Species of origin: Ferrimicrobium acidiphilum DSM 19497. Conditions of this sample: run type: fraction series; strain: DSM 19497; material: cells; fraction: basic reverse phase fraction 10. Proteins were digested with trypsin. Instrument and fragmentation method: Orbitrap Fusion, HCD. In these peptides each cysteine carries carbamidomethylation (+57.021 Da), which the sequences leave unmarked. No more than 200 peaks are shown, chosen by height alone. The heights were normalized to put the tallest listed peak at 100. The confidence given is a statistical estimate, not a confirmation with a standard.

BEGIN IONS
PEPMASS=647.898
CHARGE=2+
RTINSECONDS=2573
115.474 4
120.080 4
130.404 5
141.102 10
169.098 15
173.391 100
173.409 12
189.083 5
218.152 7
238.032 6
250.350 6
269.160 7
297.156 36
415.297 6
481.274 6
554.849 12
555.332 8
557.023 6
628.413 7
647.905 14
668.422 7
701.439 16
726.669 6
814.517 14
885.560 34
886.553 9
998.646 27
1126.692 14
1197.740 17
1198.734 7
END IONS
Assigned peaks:
- y2, 218.152
- y6, 701.439
- y7, 814.517
- y8, 885.560
- y9, 998.646
- y10, 1126.692
- y11, 1197.740
- b2, 169.098
- b3, 297.156
- b5, 481.274
- y10-NH3++, 555.332
- a2, 141.102
- a3, 269.160
- precursor++, 647.905
- y11 13C, 1198.734
Rank 1: PAQIALAWLLAK [99%]
Mods: none
Chemical formula: C63H103N15O14
Calculated mass: 1293.7809 Da
Source protein: Putative oxidoreductase YdbC (ydbC1, A0A0D8FVS5)
Species: Ferrimicrobium acidiphilum
Neutral mass: 1293.781 Da
Order not shown by the fragments: A7-L10, A11-K12